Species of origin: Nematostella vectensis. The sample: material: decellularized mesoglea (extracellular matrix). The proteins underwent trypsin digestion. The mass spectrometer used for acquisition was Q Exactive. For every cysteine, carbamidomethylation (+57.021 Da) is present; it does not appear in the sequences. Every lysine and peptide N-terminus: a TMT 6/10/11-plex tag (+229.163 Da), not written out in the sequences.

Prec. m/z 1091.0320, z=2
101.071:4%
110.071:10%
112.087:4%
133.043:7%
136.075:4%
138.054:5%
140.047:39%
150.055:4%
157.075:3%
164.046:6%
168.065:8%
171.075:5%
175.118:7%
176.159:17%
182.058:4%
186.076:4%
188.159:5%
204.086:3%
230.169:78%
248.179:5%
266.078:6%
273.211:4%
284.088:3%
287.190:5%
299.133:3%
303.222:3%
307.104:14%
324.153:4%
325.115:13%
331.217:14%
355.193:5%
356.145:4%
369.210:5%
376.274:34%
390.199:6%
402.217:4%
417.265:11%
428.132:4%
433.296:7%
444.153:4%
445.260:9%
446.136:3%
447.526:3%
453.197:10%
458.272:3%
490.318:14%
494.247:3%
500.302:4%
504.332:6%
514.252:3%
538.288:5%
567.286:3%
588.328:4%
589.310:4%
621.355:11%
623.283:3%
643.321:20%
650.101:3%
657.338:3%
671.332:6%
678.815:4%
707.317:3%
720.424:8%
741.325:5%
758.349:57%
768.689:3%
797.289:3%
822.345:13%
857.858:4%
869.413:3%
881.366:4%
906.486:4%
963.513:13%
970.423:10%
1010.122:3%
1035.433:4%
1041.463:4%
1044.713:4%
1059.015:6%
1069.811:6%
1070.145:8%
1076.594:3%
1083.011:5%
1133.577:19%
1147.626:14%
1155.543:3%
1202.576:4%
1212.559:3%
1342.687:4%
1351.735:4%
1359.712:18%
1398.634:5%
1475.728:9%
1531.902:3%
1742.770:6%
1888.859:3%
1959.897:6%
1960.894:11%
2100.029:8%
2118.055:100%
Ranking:
- TNM[+15.9949]DDPDALGGEVMNK (secure)
Modified residues: oxidation on M3 | Formula: C84[13C]8H151N21[15N]2O33S2 | Monoisotopic mass: 2180.0495 Da | Precursor error: -0.0 ppm | Bonds covered: 12 of 15 | Protein: VWFA domain-containing protein (NEMVEDRAFT_v1g207953, A7S7E3) | Residues: 3853-3868 | Taxon: Nematostella vectensis
Peak assignments:
376.274	y_1+
490.318	y_2+
621.355	y_3+
720.424	y_4+
906.486	y_6+
963.513	y_7+
1076.594	y_8+
1147.626	y_9+
1359.712	y_11+
331.217	b_1+
445.260	b_2+
707.317	b_4+
822.345	b_5+
1342.687	y_11-NH3+
643.321	b_4-CH4SO+
758.349	b_5-CH4SO+
970.423	b_7-CH4SO+
1041.463	b_8-CH4SO+
303.222	a_1+
417.265	a_2+
230.169	cleaved tag